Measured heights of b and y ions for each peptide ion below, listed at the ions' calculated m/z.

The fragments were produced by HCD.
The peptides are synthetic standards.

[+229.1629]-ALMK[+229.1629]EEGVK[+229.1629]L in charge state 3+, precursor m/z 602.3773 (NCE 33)
[
301.2073 40 "b1+"
414.2914 26 "b2+"
451.7985 23 "b4++"
489.3598 23 "y2+"
516.3198 60 "b5++"
545.3318 16 "b3+"
580.8411 100 "b6++"
609.3519 19 "b7++"
630.9000 26 "y7++"
645.4497 47 "y4+"
658.8860 19 "b8++"
696.4203 30 "y8++"
752.9623 37 "y9++"
774.4922 19 "y5+"
903.5349 7 "y6+"
]

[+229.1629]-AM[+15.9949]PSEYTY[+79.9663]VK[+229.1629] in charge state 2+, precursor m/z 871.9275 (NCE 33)
[
301.2073 78 "b1+"
376.2757 100 "y1+"
448.2427 98 "b2+"
475.3441 27 "y2+"
491.7460 2 "y5++"
545.2955 2 "b3+"
632.3275 5 "b4+"
648.3098 9 "y8++"
718.3738 17 "y3+"
721.8275 5 "y9++"
761.3701 24 "b5+"
819.4215 27 "y4+"
924.4334 9 "b6+"
982.4848 29 "y5+"
1025.4811 3 "b7+"
1111.5275 6 "y6+"
1198.5594 9 "y7+"
1268.5107 5 "b8+"
1295.6122 49 "y8+"
1367.5792 9 "b9+"
1442.6476 4 "y9+"
]

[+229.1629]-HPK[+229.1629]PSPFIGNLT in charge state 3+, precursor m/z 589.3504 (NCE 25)
[
120.0655 10 "y1+"
233.1496 16 "y2+"
347.1925 1 "y3+"
367.2291 10 "b1+"
404.2140 3 "y4+"
411.2735 27 "b3++"
503.3159 19 "b5++"
517.2980 3 "y5+"
625.3765 28 "b7++"
681.9185 27 "b8++"
700.4109 1 "y11++"
710.4293 22 "b9++"
761.4192 1 "y7+"
767.4507 100 "b10++"
823.9928 10 "b11++"
]